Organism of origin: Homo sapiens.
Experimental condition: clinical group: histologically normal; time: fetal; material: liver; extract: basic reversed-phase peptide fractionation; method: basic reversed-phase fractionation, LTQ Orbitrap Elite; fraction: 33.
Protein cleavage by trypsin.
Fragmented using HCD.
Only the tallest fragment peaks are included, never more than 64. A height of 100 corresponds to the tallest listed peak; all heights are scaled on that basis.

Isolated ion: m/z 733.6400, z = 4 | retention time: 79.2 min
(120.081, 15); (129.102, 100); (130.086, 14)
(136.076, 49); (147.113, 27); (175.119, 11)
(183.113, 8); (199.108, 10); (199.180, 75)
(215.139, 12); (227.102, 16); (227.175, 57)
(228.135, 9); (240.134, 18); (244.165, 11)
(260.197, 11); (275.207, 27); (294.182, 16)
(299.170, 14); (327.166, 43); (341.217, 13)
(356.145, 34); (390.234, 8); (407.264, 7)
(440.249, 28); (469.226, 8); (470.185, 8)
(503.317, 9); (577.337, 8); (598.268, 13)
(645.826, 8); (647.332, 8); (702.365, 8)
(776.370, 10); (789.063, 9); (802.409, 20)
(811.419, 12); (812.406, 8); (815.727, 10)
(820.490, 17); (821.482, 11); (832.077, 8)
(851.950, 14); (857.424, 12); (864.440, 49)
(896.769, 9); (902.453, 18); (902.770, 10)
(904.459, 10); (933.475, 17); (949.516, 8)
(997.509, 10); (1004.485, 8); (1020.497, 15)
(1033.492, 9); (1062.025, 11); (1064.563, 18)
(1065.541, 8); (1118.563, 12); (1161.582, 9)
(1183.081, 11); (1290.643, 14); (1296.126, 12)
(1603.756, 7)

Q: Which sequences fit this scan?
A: ILNPEEIEKYVAEIEKEKEENEKK
Match confidence: 0.99
Other possibilities: none close

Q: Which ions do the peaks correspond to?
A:
m/z 129.102: y1-H2O
m/z 130.086: y1-NH3
m/z 136.076: immonium Y
m/z 147.113: y1
m/z 199.108: internal-PE-CO
m/z 199.180: a2
m/z 227.102: internal-PE
m/z 227.175: b2
m/z 228.135: internal-LN
m/z 275.207: y2
m/z 341.217: b3
m/z 356.145: internal-PEE
m/z 469.226: internal-PEEI
m/z 470.185: internal-NPEE
m/z 598.268: internal-PEEIE
m/z 645.826: y10²⁺
m/z 647.332: y5
m/z 702.365: y11²⁺
m/z 776.370: y6
m/z 789.063: y19³⁺
m/z 802.409: y13²⁺
m/z 832.077: y20³⁺
m/z 851.950: y14²⁺
m/z 864.440: y21³⁺
m/z 902.453: y22³⁺
m/z 904.459: y7
m/z 933.475: y15²⁺
m/z 997.509: y16²⁺
m/z 1290.643: y10